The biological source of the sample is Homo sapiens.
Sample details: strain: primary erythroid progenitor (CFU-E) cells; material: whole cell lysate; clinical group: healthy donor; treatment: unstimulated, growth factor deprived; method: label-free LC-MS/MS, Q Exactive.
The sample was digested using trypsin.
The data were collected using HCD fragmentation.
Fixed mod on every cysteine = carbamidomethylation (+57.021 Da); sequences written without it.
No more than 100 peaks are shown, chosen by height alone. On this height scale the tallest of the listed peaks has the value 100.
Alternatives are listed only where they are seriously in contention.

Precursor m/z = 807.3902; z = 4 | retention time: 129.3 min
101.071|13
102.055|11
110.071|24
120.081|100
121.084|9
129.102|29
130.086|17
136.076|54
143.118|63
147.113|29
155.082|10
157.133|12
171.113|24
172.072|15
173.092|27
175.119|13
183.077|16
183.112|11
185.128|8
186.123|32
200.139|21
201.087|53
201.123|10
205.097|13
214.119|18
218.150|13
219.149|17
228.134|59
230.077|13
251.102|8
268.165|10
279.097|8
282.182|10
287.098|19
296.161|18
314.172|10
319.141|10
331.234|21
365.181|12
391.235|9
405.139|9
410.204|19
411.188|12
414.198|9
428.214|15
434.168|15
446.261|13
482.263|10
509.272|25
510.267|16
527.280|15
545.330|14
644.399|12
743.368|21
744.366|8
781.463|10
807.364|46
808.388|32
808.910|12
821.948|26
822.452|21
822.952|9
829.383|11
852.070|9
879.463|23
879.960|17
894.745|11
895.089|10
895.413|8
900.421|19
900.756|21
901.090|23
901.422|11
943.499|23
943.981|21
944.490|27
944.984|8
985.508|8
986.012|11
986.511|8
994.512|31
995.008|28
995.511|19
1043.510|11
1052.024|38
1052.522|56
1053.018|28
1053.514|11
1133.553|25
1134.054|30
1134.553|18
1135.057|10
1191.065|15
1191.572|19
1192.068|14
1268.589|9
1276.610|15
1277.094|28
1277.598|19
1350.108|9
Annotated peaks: {"147.113": "y1", "218.150": "y2", "331.234": "y3", "446.261": "y4", "545.330": "y5", "644.399": "y6", "781.463": "y7", "391.235": "y7(2+)", "821.948": "y15(2+)", "879.463": "y16(2+)", "943.981": "y17(2+)", "994.512": "y18(2+)", "1052.024": "y19(2+)", "1133.553": "y20(2+)", "1191.065": "y21(2+)", "1276.610": "y23(2+)", "900.421": "y24(3+)", "201.087": "b2", "314.172": "b3", "428.214": "b4", "527.280": "b5", "129.102": "y1-H2O", "130.086": "y1-NH3", "200.139": "y2-H2O", "201.123": "y2-NH3", "985.508": "y18-H2O(2+)", "1043.510": "y19-NH3(2+)", "183.077": "b2-H2O", "296.161": "b3-H2O", "410.204": "b4-H2O", "411.188": "b4-NH3", "509.272": "b5-H2O", "102.055": "a1", "173.092": "a2", "157.133": "internal AL-CO", "172.072": "internal GN", "185.128": "internal AL", "186.123": "internal NV-CO", "205.097": "internal FG", "214.119": "internal NV", "228.134": "internal LN", "230.077": "internal ND", "251.102": "internal DY-CO", "279.097": "internal DY", "287.098": "internal GND", "319.141": "internal FGN", "434.168": "internal FGND", "110.071": "Imm-H", "120.081": "Imm-F", "136.076": "Imm-Y", "121.084": "Imm-F+i", "822.452": "y15(2+)+i", "822.952": "y15(2+)+2i", "879.960": "y16(2+)+i", "900.756": "y24(3+)+i", "901.090": "y24(3+)+2i", "901.422": "y24(3+)+3i", "944.490": "y17(2+)+i", "944.984": "y17(2+)+2i", "986.012": "y18-H2O(2+)+i", "986.511": "y18-H2O(2+)+2i", "995.008": "y18(2+)+i", "995.511": "y18(2+)+2i", "1052.522": "y19(2+)+i", "1053.018": "y19(2+)+2i", "1053.514": "y19(2+)+3i", "1134.054": "y20(2+)+i", "1134.553": "y20(2+)+2i", "1135.057": "y20(2+)+3i", "1191.572": "y21(2+)+i", "1192.068": "y21(2+)+2i"}
Putative IDs:
1. EALNVFGNDYDTEDGTGVRDYIHVVDLAK selected as M+1: 0.85
2. EALNVFGN[+0.9840]DYDTEDGTGVRDYIHVVDLAK: 0.05
Molecular formula: C141H213N37O50; Share of listed intensity explained: 75%; Cleavages seen: 19 of 28; Source protein: UDP-glucose 4-epimerase (GALE, Q14376); Residues: 221-249